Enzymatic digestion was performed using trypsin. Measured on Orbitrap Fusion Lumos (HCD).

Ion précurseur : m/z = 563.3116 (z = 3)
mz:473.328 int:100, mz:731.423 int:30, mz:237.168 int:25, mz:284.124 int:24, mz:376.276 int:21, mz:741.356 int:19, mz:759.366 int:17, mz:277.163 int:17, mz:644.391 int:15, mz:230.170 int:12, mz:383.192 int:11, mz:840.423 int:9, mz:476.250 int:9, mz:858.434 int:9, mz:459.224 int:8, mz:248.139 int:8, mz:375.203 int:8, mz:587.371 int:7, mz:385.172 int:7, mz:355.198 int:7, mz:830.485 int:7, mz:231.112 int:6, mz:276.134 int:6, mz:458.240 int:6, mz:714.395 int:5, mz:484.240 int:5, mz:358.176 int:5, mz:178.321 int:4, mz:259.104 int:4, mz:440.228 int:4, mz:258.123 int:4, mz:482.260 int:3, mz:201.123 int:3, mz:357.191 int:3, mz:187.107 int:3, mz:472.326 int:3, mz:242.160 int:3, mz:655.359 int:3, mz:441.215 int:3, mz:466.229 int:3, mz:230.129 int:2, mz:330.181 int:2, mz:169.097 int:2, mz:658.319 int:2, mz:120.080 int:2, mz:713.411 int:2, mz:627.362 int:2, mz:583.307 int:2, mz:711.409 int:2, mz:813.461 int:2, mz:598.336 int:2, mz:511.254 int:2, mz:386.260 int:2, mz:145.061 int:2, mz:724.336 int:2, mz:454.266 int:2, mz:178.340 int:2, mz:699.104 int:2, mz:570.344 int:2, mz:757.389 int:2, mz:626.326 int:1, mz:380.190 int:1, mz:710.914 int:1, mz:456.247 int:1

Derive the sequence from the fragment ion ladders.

Taking the precursor at m/z 563.3116 with its charge of 3+, we get a neutral mass of 1686.913 Da.

y ladder, read from the C-terminal end, beginning with water plus a proton (19.018):
y1 376.276: +357.258 = K(+229.16)
y2 473.328: +97.052 = P
y3 587.371: +114.043 = N
y4 644.391: +57.020 = G
y5 731.423: +87.032 = S
y6 830.485: +99.062 = V
Last y -> MH+ (whole peptide): 857.44 = an unread stretch

b series | from N-terminus | start H+ (1.007):
b2 276.134: +275.127 = a gap that may be F + Q (this step gives no order)
b3 375.203: +99.069 = V
b4 476.250: +101.047 = T
b ion 759.366: +283.116 = a gap that may be P + W (this step gives no order)
b ion 858.434: +99.068 = V

Combined: <275.127>VT<283.116>VVSGNPK[+229.1629]. These steps give only the mass of each gap.

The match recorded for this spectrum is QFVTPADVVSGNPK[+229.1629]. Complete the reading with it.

Gap 275.127 -> QF (275.127)
Gap 283.116 -> PAD (283.117)
Calculated mass 1686.914 Da; observed 1686.913 Da.

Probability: 99%
Fragment matches: 473.328 [y(2)]; 731.423 [y(5)]; 237.168 [y(2) 2+]; 284.124 [internal PAD]; 376.276 [y(1)]; 741.356 [b(7)-H2O]; 759.366 [b(7)]; 644.391 [y(4)]; 230.170 [whole tag]; 383.192 [internal PADV]; 840.423 [b(8)-H2O]; 476.250 [b(4)]; 858.434 [b(8)]; 459.224 [b(4)-NH3]; 248.139 [a(2)]; 375.203 [b(3)]; 587.371 [y(3)]; 385.172 [internal TPAD]; 830.485 [y(6)]; 276.134 [b(2)]; 458.240 [b(4)-H2O]; 714.395 [y(5)-NH3]; 358.176 [b(3)-NH3]; 259.104 [b(2)-NH3]; 258.123 [b(2)-H2O]; 482.260 [internal PADVV]; 201.123 [internal VT]; 357.191 [b(3)-H2O]; 187.107 [internal VS]; 169.097 [internal PA]; 120.080 [imm. F]; 713.411 [y(5)-H2O]; 627.362 [y(4)-NH3]; 813.461 [y(6)-NH3]; 145.061 [internal SG]; 570.344 [y(3)-NH3]; 626.326 [b(6)-H2O]